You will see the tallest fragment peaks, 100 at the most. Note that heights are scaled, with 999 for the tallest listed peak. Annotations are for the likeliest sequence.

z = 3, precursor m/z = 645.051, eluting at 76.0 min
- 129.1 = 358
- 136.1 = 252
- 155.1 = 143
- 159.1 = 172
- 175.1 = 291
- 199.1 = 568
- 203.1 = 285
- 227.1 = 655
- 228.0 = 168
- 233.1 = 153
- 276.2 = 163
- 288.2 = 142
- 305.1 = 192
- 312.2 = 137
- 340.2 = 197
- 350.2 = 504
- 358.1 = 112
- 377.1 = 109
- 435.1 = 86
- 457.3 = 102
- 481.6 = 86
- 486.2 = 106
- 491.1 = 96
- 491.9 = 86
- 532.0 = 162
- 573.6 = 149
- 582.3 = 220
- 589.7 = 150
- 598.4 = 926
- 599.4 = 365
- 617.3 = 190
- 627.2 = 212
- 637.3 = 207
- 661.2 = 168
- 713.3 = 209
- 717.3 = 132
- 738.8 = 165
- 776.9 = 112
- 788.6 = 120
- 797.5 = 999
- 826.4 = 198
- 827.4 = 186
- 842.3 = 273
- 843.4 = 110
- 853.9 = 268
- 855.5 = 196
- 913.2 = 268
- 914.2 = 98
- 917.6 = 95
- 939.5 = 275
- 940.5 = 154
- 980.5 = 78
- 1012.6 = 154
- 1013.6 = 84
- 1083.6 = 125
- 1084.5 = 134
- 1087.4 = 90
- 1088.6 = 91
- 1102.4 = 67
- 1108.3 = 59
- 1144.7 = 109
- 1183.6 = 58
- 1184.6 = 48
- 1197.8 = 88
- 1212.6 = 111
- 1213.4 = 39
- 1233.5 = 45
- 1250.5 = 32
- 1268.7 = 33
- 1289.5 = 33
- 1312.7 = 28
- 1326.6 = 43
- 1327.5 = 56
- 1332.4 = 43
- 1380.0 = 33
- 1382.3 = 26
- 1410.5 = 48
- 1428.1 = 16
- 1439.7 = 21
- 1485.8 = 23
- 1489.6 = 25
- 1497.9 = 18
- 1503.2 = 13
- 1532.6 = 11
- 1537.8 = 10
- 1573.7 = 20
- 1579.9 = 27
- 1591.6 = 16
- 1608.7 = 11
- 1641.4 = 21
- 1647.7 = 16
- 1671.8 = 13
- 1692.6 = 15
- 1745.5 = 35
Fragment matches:
| m/z | ion |
|---|---|
| 797.5 | y15^2+ |
| 227.1 | b2 |
| 199.1 | a2 |
| 129.1 | y1-H2O |
| 203.1 | y3^2+ |
| 842.3 | y7 |
| 913.2 | y8 |
| 853.9 | y16^2+ |
| 340.2 | b3 |
| 276.2 | y2 |
| 532.0 | y15^3+ |
| 1012.6 | y9 |
| 312.2 | a3 |
| 1083.6 | y10 |
| 1212.6 | y11 |
| 843.4 | y7 13C |
| 457.3 | y8^2+ |
| 914.2 | y8 13C |
| 1013.6 | y9 13C |
| 1326.6 | y12 |
| 1213.4 | y11 13C |
| 1439.7 | y13 |
Hits: {"ILIPGINEAVAPVLKEEK": "firm, 99%"}
Chemical formula: C89H153N21O26
Calculated monoisotopic mass: 1932.1296 Da
Intensity explained: 38%
Bond coverage: 11 of 17
Observed mass: 1932.131 Da

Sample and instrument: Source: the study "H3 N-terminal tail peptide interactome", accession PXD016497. The sample under study is from Xenopus laevis. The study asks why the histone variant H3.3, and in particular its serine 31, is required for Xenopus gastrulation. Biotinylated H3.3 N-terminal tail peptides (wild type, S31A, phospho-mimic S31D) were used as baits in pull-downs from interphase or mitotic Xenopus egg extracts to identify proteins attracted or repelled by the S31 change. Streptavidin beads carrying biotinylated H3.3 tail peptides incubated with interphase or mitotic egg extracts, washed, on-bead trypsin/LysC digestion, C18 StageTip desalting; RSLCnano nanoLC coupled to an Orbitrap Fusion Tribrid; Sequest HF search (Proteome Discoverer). The proteins had been digested by trypsin. For these spectra the fragmentation method was HCD. MS2 resolution: low (0.5 m/z tolerance).